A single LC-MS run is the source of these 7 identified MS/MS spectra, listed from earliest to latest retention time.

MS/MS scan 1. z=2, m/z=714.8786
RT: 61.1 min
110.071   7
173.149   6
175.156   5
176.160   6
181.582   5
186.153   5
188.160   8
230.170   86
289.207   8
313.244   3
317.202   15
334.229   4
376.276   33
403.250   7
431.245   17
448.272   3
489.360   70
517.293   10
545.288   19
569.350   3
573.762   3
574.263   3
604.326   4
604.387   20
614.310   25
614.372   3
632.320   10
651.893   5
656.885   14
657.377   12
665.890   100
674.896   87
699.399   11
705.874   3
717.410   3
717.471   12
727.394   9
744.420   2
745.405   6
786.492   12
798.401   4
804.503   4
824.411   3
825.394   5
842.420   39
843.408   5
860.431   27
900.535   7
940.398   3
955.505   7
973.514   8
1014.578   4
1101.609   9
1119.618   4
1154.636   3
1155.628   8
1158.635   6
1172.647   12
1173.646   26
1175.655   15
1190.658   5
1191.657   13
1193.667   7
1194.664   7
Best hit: [+229.1629]-SNNS[+79.9663]IDLK[+229.1629]
Match confidence: 99%
Molecular formula: C52[13C]8H104N13[15N]2O22P
Measured neutral mass: 1427.743 Da
Stretches of unproven order: none
Explained peaks:
110.071   7 "none"
173.149   6 "none"
175.156   5 "none"
176.160   6 "none"
181.582   5 "none"
186.153   5 "none"
188.160   8 "none"
230.170   86 "cleaved tag"
289.207   8 "a1"
313.244   3 "none"
317.202   15 "b1"
334.229   4 "none"
376.276   33 "y1"
403.250   7 "a2"
431.245   17 "b2"
448.272   3 "none"
489.360   70 "y2"
517.293   10 "a3"
545.288   19 "b3"
569.350   3 "none"
573.762   3 "none"
574.263   3 "none"
604.326   4 "none"
604.387   20 "y3"
614.310   25 "b4-H3PO4"
614.372   3 "none"
632.320   10 "none"
651.893   5 "none"
656.885   14 "none"
657.377   12 "none"
665.890   100 "prec-H3PO4++"
674.896   87 "none"
699.399   11 "none"
705.874   3 "prec-H2O++"
717.410   3 "none"
717.471   12 "y4"
727.394   9 "b5-H3PO4"
744.420   2 "none"
745.405   6 "none"
786.492   12 "y5-H3PO4"
798.401   4 "none"
804.503   4 "none"
824.411   3 "none"
825.394   5 "none"
842.420   39 "b6-H3PO4"
843.408   5 "none"
860.431   27 "none"
900.535   7 "y6-H3PO4"
940.398   3 "b6"
955.505   7 "b7-H3PO4"
973.514   8 "none"
1014.578   4 "y7-H3PO4"
1101.609   9 "none"
1119.618   4 "none"
1154.636   3 "none"
1155.628   8 "none"
1158.635   6 "none"
1172.647   12 "none"
1173.646   26 "none"
1175.655   15 "none"
1190.658   5 "none"
1191.657   13 "none"
1193.667   7 "none"
1194.664   7 "none"

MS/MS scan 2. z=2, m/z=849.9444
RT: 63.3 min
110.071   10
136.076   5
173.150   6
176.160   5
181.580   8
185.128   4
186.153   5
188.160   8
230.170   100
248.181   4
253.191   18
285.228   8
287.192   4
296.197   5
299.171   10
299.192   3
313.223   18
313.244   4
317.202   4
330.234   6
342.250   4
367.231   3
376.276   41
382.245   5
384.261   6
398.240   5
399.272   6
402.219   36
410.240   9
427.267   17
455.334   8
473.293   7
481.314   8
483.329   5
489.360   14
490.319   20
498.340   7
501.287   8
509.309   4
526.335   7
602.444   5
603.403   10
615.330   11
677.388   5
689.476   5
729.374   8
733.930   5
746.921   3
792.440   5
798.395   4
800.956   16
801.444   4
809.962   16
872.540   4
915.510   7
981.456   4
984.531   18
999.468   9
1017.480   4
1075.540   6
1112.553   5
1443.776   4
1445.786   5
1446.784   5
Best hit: [+229.1629]-GDVNNS[+79.9663]NSIIK[+229.1629]
Match confidence: 95%
Molecular formula: C63[13C]8H122N17[15N]2O26P
Measured neutral mass: 1697.874 Da
Stretches of unproven order: S6-N7
Explained peaks:
110.071   10 "none"
136.076   5 "none"
173.150   6 "none"
176.160   5 "none"
181.580   8 "none"
185.128   4 "none"
186.153   5 "none"
188.160   8 "none"
230.170   100 "cleaved tag"
248.181   4 "none"
253.191   18 "none"
285.228   8 "none"
287.192   4 "b1"
296.197   5 "none"
299.171   10 "none"
299.192   3 "none"
313.223   18 "none"
313.244   4 "none"
317.202   4 "none"
330.234   6 "none"
342.250   4 "none"
367.231   3 "none"
376.276   41 "y1"
382.245   5 "none"
384.261   6 "none"
398.240   5 "none"
399.272   6 "none"
402.219   36 "b2"
410.240   9 "none"
427.267   17 "none"
455.334   8 "none"
473.293   7 "a3"
481.314   8 "none"
483.329   5 "none"
489.360   14 "y2"
490.319   20 "none"
498.340   7 "none"
501.287   8 "b3"
509.309   4 "none"
526.335   7 "none"
602.444   5 "y3"
603.403   10 "none"
615.330   11 "b4"
677.388   5 "none"
689.476   5 "y4"
729.374   8 "b5"
733.930   5 "none"
746.921   3 "none"
792.440   5 "none"
798.395   4 "b6-H3PO4"
800.956   16 "prec-H3PO4++"
801.444   4 "none"
809.962   16 "none"
872.540   4 "y6-H3PO4"
915.510   7 "none"
981.456   4 "none"
984.531   18 "none"
999.468   9 "b8-H3PO4"
1017.480   4 "none"
1075.540   6 "none"
1112.553   5 "b9-H3PO4"
1443.776   4 "none"
1445.786   5 "none"
1446.784   5 "none"

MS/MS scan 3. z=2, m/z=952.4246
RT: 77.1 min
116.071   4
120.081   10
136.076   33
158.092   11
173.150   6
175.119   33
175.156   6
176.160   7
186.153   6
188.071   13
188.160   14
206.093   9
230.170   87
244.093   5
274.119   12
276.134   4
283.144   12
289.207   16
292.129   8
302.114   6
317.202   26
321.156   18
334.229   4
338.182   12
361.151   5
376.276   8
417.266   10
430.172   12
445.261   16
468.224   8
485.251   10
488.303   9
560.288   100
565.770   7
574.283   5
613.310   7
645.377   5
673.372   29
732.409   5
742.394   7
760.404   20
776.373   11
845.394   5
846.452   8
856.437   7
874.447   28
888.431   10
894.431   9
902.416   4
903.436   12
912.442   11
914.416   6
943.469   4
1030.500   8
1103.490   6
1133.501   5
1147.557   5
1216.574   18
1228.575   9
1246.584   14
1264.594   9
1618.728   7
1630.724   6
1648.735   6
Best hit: [+229.1629]-SQDLSNSS[+79.9663]YQFYR
Match confidence: 85%
Not ruled out: [+229.1629]-SQDLSNS[+79.9663]SYQFYR (prob. 10%)
Molecular formula: C77[13C]4H120N20[15N]O30P
Measured neutral mass: 1902.835 Da
Stretches of unproven order: S7-S8
Explained peaks (best match):
116.071   4 "none"
120.081   10 "immonium F"
136.076   33 "immonium Y"
158.092   11 "y1-NH3"
173.150   6 "none"
175.119   33 "y1"
175.156   6 "none"
176.160   7 "none"
186.153   6 "none"
188.071   13 "none"
188.160   14 "none"
206.093   9 "none"
230.170   87 "cleaved tag"
244.093   5 "internal QD"
274.119   12 "none"
276.134   4 "internal QF"
283.144   12 "none"
289.207   16 "a1"
292.129   8 "internal YQ"
302.114   6 "none"
317.202   26 "b1"
321.156   18 "y2-NH3"
334.229   4 "none"
338.182   12 "y2"
361.151   5 "none"
376.276   8 "none"
417.266   10 "a2"
430.172   12 "none"
445.261   16 "b2"
468.224   8 "y3-NH3"
485.251   10 "y3"
488.303   9 "none"
560.288   100 "b3"
565.770   7 "none"
574.283   5 "none"
613.310   7 "y4"
645.377   5 "a4"
673.372   29 "b4"
732.409   5 "a5"
742.394   7 "b5-H2O"
760.404   20 "b5"
776.373   11 "y5"
845.394   5 "y6-H3PO4"
846.452   8 "a6"
856.437   7 "b6-H2O"
874.447   28 "b6"
888.431   10 "none"
894.431   9 "none"
902.416   4 "none"
903.436   12 "prec-H3PO4++"
912.442   11 "none"
914.416   6 "none"
943.469   4 "b7-H2O"
1030.500   8 "b8-H3PO4"
1103.490   6 "none"
1133.501   5 "y9-H3PO4"
1147.557   5 "none"
1216.574   18 "none"
1228.575   9 "none"
1246.584   14 "y10-H3PO4"
1264.594   9 "none"
1618.728   7 "none"
1630.724   6 "none"
1648.735   6 "none"

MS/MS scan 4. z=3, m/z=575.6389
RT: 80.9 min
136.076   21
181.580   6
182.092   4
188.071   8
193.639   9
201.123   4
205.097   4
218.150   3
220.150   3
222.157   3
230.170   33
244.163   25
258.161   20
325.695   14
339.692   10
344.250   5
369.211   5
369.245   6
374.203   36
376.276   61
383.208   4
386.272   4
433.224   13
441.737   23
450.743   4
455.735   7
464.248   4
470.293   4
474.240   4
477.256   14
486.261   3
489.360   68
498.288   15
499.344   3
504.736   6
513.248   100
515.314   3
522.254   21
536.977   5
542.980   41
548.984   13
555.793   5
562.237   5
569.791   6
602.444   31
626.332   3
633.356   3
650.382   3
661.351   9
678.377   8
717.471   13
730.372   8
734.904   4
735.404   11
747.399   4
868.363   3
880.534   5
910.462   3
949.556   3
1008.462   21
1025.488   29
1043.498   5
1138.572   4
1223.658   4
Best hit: [+229.1629]-REYS[+79.9663]YDILK[+229.1629]
Match confidence: 99%
Molecular formula: C70[13C]8H124N15[15N]2O24P
Measured neutral mass: 1723.895 Da
Stretches of unproven order: none
Explained peaks:
136.076   21 "immonium Y"
181.580   6 "none"
182.092   4 "none"
188.071   8 "none"
193.639   9 "b1++"
201.123   4 "none"
205.097   4 "none"
218.150   3 "none"
220.150   3 "none"
222.157   3 "none"
230.170   33 "cleaved tag"
244.163   25 "none"
258.161   20 "b2++"
325.695   14 "none"
339.692   10 "b3++"
344.250   5 "none"
369.211   5 "none"
369.245   6 "none"
374.203   36 "b4-H3PO4++"
376.276   61 "y1"
383.208   4 "none"
386.272   4 "b1"
433.224   13 "none"
441.737   23 "none"
450.743   4 "none"
455.735   7 "b5-H3PO4++"
464.248   4 "none"
470.293   4 "none"
474.240   4 "none"
477.256   14 "none"
486.261   3 "none"
489.360   68 "y2"
498.288   15 "b2-NH3"
499.344   3 "none"
504.736   6 "none"
513.248   100 "b6-H3PO4++"
515.314   3 "b2"
522.254   21 "none"
536.977   5 "none"
542.980   41 "prec-H3PO4+++"
548.984   13 "none"
555.793   5 "none"
562.237   5 "b6++"
569.791   6 "b7-H3PO4++"
602.444   31 "y3"
626.332   3 "b8-H3PO4++"
633.356   3 "none"
650.382   3 "a3"
661.351   9 "b3-NH3"
678.377   8 "b3"
717.471   13 "y4"
730.372   8 "none"
734.904   4 "none"
735.404   11 "none"
747.399   4 "b4-H3PO4"
868.363   3 "none"
880.534   5 "y5"
910.462   3 "b5-H3PO4"
949.556   3 "y6-H3PO4"
1008.462   21 "none"
1025.488   29 "b6-H3PO4"
1043.498   5 "none"
1138.572   4 "b7-H3PO4"
1223.658   4 "none"

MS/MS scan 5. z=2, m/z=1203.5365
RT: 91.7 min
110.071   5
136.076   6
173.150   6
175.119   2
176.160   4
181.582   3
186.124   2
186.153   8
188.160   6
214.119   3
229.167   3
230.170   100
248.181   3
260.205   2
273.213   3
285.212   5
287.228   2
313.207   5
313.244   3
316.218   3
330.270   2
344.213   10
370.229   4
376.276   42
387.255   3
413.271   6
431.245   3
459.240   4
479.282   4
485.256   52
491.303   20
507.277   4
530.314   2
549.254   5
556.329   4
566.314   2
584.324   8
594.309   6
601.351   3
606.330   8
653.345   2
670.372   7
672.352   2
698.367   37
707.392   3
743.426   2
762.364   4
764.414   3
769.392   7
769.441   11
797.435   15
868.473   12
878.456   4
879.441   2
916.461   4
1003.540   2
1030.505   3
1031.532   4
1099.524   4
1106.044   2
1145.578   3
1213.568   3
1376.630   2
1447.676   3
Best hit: [+229.1629]-M[+15.9949]GDVNVAYNS[+79.9663]NFYDDK[+229.1629]
Match confidence: 99%
Molecular formula: C96[13C]8H155N22[15N]2O37PS
Measured neutral mass: 2405.058 Da
Stretches of unproven order: M1-D3, V4-N5, V6-S10
Explained peaks:
110.071   5 "none"
136.076   6 "immonium Y"
173.150   6 "none"
175.119   2 "none"
176.160   4 "none"
181.582   3 "none"
186.124   2 "none"
186.153   8 "none"
188.160   6 "none"
214.119   3 "none"
229.167   3 "none"
230.170   100 "cleaved tag"
248.181   3 "none"
260.205   2 "none"
273.213   3 "none"
285.212   5 "none"
287.228   2 "none"
313.207   5 "none"
313.244   3 "none"
316.218   3 "none"
330.270   2 "none"
344.213   10 "none"
370.229   4 "b2-CH4SO"
376.276   42 "y1"
387.255   3 "none"
413.271   6 "none"
431.245   3 "none"
459.240   4 "none"
479.282   4 "none"
485.256   52 "b3-CH4SO"
491.303   20 "y2"
507.277   4 "none"
530.314   2 "none"
549.254   5 "b3"
556.329   4 "none"
566.314   2 "none"
584.324   8 "b4-CH4SO"
594.309   6 "none"
601.351   3 "none"
606.330   8 "y3"
653.345   2 "none"
670.372   7 "none"
672.352   2 "none"
698.367   37 "b5-CH4SO"
707.392   3 "none"
743.426   2 "none"
762.364   4 "b5"
764.414   3 "none"
769.392   7 "y4"
769.441   11 "none"
797.435   15 "b6-CH4SO"
868.473   12 "b7-CH4SO"
878.456   4 "none"
879.441   2 "none"
916.461   4 "y5"
1003.540   2 "none"
1030.505   3 "y6"
1031.532   4 "b8-CH4SO"
1099.524   4 "y7-H3PO4"
1106.044   2 "none"
1145.578   3 "b9-CH4SO"
1213.568   3 "y8-H3PO4"
1376.630   2 "y9-H3PO4"
1447.676   3 "y10-H3PO4"

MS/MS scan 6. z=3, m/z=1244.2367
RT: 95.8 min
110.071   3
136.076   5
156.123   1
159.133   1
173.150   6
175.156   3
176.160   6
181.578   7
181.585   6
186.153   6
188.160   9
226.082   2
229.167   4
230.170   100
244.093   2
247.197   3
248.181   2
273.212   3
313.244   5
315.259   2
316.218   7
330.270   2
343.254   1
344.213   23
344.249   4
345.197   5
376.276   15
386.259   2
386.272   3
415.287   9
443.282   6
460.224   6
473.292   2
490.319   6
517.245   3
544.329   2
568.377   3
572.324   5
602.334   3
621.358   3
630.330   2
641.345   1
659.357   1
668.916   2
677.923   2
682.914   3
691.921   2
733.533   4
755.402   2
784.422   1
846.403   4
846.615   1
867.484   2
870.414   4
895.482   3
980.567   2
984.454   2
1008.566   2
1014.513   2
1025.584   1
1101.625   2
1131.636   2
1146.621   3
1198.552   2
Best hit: [+229.1629]-NVES[+79.9663]NDNVDGK[+229.1629]LENEYNEDETYMNK[+229.1629]
Match confidence: 95%
Not ruled out: [+229.1629]-NVESNDNVDGK[+229.1629]LENEY[+79.9663]NEDETYMNK[+229.1629] (prob. 5%)
Molecular formula: C145[13C]12H244N36[15N]3O61PS
Measured neutral mass: 3729.688 Da
Stretches of unproven order: S4-D19, E20-T21
Explained peaks (best match):
110.071   3 "none"
136.076   5 "immonium Y"
156.123   1 "none"
159.133   1 "none"
173.150   6 "none"
175.156   3 "none"
176.160   6 "none"
181.578   7 "none"
181.585   6 "none"
186.153   6 "none"
188.160   9 "none"
226.082   2 "none"
229.167   4 "none"
230.170   100 "cleaved tag"
244.093   2 "none"
247.197   3 "none"
248.181   2 "none"
273.212   3 "none"
313.244   5 "none"
315.259   2 "none"
316.218   7 "a1"
330.270   2 "none"
343.254   1 "none"
344.213   23 "b1"
344.249   4 "none"
345.197   5 "none"
376.276   15 "y1"
386.259   2 "none"
386.272   3 "none"
415.287   9 "a2"
443.282   6 "b2"
460.224   6 "none"
473.292   2 "y2-NH3"
490.319   6 "y2"
517.245   3 "none"
544.329   2 "a3"
568.377   3 "none"
572.324   5 "b3"
602.334   3 "none"
621.358   3 "y3"
630.330   2 "none"
641.345   1 "b4-H3PO4"
659.357   1 "none"
668.916   2 "none"
677.923   2 "none"
682.914   3 "none"
691.921   2 "none"
733.533   4 "none"
755.402   2 "none"
784.422   1 "y4"
846.403   4 "none"
846.615   1 "none"
867.484   2 "none"
870.414   4 "b6-H3PO4"
895.482   3 "none"
980.567   2 "none"
984.454   2 "b7-H3PO4"
1008.566   2 "none"
1014.513   2 "y6"
1025.584   1 "none"
1101.625   2 "none"
1131.636   2 "none"
1146.621   3 "none"
1198.552   2 "b9-H3PO4"

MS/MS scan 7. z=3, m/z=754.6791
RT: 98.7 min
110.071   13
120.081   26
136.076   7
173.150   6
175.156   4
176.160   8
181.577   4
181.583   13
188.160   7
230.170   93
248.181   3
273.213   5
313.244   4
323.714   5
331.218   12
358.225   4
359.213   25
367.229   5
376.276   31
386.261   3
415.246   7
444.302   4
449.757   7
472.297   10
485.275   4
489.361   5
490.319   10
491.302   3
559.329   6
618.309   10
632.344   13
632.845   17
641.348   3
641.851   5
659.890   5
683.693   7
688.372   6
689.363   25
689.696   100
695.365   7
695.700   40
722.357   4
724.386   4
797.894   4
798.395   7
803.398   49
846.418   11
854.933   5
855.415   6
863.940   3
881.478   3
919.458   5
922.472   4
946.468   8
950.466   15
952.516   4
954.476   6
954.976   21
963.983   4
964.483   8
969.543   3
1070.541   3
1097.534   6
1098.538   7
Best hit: [+229.1629]-EISEDFFAS[+79.9663]NS[+79.9663]RNK[+229.1629]
Match confidence: 99%
Molecular formula: C86[13C]8H148N22[15N]2O36P2
Measured neutral mass: 2261.015 Da
Stretches of unproven order: A8-S11
Explained peaks:
110.071   13 "none"
120.081   26 "immonium F"
136.076   7 "none"
173.150   6 "none"
175.156   4 "none"
176.160   8 "none"
181.577   4 "none"
181.583   13 "none"
188.160   7 "none"
230.170   93 "cleaved tag"
248.181   3 "none"
273.213   5 "none"
313.244   4 "none"
323.714   5 "y3++"
331.218   12 "a1"
358.225   4 "y4-H3PO4++"
359.213   25 "b1"
367.229   5 "none"
376.276   31 "y1"
386.261   3 "none"
415.246   7 "y5-H3PO4++"
444.302   4 "a2"
449.757   7 "none"
472.297   10 "b2"
485.275   4 "none"
489.361   5 "none"
490.319   10 "y2"
491.302   3 "none"
559.329   6 "b3"
618.309   10 "none"
632.344   13 "none"
632.845   17 "none"
641.348   3 "none"
641.851   5 "none"
659.890   5 "none"
683.693   7 "none"
688.372   6 "b4"
689.363   25 "none"
689.696   100 "none"
695.365   7 "none"
695.700   40 "none"
722.357   4 "none"
724.386   4 "none"
797.894   4 "none"
798.395   7 "none"
803.398   49 "b5"
846.418   11 "none"
854.933   5 "none"
855.415   6 "none"
863.940   3 "none"
881.478   3 "none"
919.458   5 "none"
922.472   4 "a6"
946.468   8 "none"
950.466   15 "b6"
952.516   4 "none"
954.476   6 "none"
954.976   21 "none"
963.983   4 "none"
964.483   8 "none"
969.543   3 "none"
1070.541   3 "none"
1097.534   6 "b7"
1098.538   7 "b7 isotope"

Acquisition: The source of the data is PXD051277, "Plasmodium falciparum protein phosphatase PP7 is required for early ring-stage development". The sample was prepared from Plasmodium falciparum 3D7. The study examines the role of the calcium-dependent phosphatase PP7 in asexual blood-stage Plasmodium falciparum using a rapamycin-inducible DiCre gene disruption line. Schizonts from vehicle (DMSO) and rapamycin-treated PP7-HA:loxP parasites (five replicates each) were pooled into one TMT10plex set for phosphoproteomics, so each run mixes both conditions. The sample: strain: 3D7 DiCre PP7-HA:loxP; material: schizonts (saponin-lysed parasite pellet); medium: RPMI 1640 with Albumax II in human erythrocytes; extract: SMOAC phosphopeptide enrichment, basic reversed-phase fractionation; tmt channels: vehicle (DMSO) vs rapamycin-induced PP7 disruption, 5 each; fraction: fraction 4. Proteins were cut into peptides with trypsin. Mass spectrometer: Orbitrap Eclipse. Fragmentation method: HCD.